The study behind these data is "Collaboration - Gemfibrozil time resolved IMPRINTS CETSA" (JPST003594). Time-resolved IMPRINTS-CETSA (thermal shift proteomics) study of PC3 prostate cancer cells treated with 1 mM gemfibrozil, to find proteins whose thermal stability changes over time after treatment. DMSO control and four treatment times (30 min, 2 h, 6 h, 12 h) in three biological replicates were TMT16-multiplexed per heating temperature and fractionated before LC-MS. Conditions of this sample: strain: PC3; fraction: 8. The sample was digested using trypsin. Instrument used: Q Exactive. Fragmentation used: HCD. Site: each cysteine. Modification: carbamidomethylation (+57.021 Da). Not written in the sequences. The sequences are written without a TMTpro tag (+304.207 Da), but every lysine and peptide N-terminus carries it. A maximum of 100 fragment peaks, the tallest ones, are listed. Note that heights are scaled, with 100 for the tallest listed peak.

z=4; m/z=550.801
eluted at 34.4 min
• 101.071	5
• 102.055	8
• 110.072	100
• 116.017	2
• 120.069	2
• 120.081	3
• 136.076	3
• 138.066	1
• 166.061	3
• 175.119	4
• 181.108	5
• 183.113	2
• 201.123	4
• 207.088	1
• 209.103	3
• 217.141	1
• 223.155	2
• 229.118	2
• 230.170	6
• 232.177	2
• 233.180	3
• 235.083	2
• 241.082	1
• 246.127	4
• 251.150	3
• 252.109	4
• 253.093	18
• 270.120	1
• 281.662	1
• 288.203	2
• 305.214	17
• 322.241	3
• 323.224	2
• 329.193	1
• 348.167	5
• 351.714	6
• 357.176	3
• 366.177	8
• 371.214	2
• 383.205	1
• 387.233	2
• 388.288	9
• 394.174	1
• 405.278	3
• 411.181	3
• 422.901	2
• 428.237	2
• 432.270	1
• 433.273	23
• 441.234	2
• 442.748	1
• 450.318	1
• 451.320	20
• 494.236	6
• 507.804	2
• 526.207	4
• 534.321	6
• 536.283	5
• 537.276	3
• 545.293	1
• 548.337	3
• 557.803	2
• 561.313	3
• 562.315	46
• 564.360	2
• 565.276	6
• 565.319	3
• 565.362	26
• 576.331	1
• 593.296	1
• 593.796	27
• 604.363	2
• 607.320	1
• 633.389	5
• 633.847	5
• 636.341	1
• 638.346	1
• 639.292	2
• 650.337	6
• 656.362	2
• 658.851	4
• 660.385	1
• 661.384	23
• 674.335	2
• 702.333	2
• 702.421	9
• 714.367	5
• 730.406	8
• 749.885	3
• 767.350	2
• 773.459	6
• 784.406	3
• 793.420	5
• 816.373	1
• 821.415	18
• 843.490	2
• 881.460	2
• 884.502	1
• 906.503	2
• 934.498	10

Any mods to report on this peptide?
No.

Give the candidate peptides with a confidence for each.
QEVCIHDLQAHNK
Reliability: secure
Close rivals: none in contention

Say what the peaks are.
Imm-Q = 101.071; Imm-E = 102.055; Imm-H = 110.072; internal-AH-CO = 181.108; internal-EV-CO = 201.123; internal-AH = 209.103; internal-IH-CO = 223.155; internal-EV = 229.118; internal-IH = 251.150; internal-HN = 252.109; internal-HD = 253.093; cleaved tag = 305.214; y3++ = 351.714; internal-DLQ = 357.176; internal-IHD = 366.177; y4++ = 387.233; a1 = 405.278; internal-CIH = 411.181; y8+++ = 422.901; b1 = 433.273; y5-NH3++ = 442.748; y1 = 451.320; internal-HDLQ = 494.236; y6++ = 507.804; internal-CIHD = 526.207; a2 = 534.321; b6++ = 536.283; b2-NH3 = 545.293; y2-NH3 = 548.337; b2 = 562.315; y7++ = 565.319; y2 = 565.362; b7++ = 593.796; a3 = 633.389; y8++ = 633.847; b8++ = 650.337; b3 = 661.384; y3 = 702.421; b9++ = 714.367; b10++ = 749.885; y4 = 773.459; a4 = 793.420; b4 = 821.415; a5 = 906.503; b5 = 934.498

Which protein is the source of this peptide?
F-box-like/WD repeat-containing protein TBL1X (TBL1X, O60907), residues 443 to 455.

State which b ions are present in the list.
b1, b2, b3, b4, b5, b6, b7, b8, b9 and b10.